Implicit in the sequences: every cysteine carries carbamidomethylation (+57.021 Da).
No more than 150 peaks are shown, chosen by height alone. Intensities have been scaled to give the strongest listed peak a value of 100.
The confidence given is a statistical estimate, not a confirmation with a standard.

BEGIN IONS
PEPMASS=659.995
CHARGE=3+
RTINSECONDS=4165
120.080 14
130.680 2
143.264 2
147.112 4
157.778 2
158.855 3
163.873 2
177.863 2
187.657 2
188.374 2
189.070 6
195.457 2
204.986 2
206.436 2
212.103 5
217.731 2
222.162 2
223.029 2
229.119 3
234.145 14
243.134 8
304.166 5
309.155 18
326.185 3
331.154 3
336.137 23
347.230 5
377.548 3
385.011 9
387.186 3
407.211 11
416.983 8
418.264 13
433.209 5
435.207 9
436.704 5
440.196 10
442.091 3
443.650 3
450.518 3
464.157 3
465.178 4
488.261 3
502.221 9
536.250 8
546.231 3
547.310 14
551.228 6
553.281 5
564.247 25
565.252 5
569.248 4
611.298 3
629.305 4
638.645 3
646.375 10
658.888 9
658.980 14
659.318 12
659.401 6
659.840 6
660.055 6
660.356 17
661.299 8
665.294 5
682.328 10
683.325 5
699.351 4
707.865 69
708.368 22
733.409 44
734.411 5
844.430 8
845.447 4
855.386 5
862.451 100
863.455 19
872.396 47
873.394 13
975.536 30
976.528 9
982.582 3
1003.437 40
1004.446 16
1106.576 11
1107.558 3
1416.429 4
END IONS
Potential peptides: {"MGFVEPPNMIESVEALSK": "99%"}
Monoisotopic mass: 1976.9587 Da | Explained intensity: 72% | Cleavages seen: 14 of 17 | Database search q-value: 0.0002 | Protein: Pre-mRNA-splicing factor cwf18 (cwf18, Q9UU80) | Residues: 53-70 | Taxon: Schizosaccharomyces pombe
Peak annotations:
120.080: F immonium
147.112: y1
189.070: b2
212.103: int PN
229.119: int VE
234.145: y2
243.134: int IE
304.166: int GFV
309.155: int PPN
336.137: b3
347.230: y3
387.186: int SVEA
407.211: a4
418.264: y4
433.209: int GFVE
435.207: b4
440.196: int PPNM
536.250: a5
547.310: y5
553.281: int PPNMI
564.247: b5
565.252: b5 M+1
646.375: y6
699.351: y13-NH3++
707.865: y13++
708.368: y13++ M+1
733.409: y7
734.411: y7 M+1
862.451: y8
863.455: y8 M+1
872.396: b8
873.394: b8 M+1
975.536: y9
1003.437: b9
1004.446: b9 M+1
1106.576: y10

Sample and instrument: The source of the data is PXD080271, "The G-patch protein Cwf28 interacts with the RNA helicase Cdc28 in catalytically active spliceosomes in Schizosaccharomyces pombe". The origin of the sample is Schizosaccharomyces pombe. The sample: strain: h- cwf28-TAP::KanMX4; genotype: Cwf28 C-terminally TAP-tagged; material: tandem affinity purification eluate from cells; treatment: bait: Cwf28-TAP; medium: YE + 5S, 32 °C; extract: tandem affinity purification, tryptic digest. The proteins were cleaved with trypsin. Fragment spectra were generated by HCD and measured on LTQ Orbitrap Elite.